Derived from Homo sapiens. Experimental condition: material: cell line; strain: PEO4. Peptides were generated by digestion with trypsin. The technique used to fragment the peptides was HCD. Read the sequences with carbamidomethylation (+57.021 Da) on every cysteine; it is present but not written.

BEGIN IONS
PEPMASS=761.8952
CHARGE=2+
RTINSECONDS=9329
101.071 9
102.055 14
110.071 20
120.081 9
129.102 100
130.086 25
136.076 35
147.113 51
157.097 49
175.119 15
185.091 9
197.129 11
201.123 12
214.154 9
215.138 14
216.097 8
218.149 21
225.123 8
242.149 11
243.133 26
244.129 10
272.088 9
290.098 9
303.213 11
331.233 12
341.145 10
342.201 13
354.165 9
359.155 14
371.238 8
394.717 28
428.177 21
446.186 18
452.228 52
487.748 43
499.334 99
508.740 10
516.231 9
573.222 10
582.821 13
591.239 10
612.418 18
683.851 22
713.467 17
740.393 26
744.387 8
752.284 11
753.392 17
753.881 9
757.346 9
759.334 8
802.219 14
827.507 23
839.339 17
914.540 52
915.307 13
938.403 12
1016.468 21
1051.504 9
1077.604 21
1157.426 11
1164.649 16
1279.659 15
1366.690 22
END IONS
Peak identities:
- a1, 129.102
- y4, 499.334
- y8, 914.540
- y1, 147.113
- b1, 157.097
- imm(Y), 136.076
- y1-NH3, 130.086
- y7, 827.507
- y12 2+, 683.851
- y12, 1366.690
- y9, 1077.604
- b4-H2O, 428.177
- y5, 612.418
- b4, 446.186
- y6, 713.467
- y11, 1279.659
- internal TL, 215.138
- b3, 359.155
- y10 2+, 582.821
- y2, 303.213
- internal PV, 197.129
- b2, 244.129
- b5-H2O, 591.239
- b3-H2O, 341.145
- internal SDS, 290.098
- internal SDS-H2O, 272.088
- internal NT, 216.097
Candidates: {"[Carbamyl]-LSDSYSNTLPVRK": "99%"}
Modified residues: carbamylation on the N-terminus
Intensity explained: 56%
Source protein: BAR/IMD domain-containing adapter protein 2 (BAIAP2, Q9UQB8)
Protein positions: 333-345
Measured neutral mass: 1521.776 Da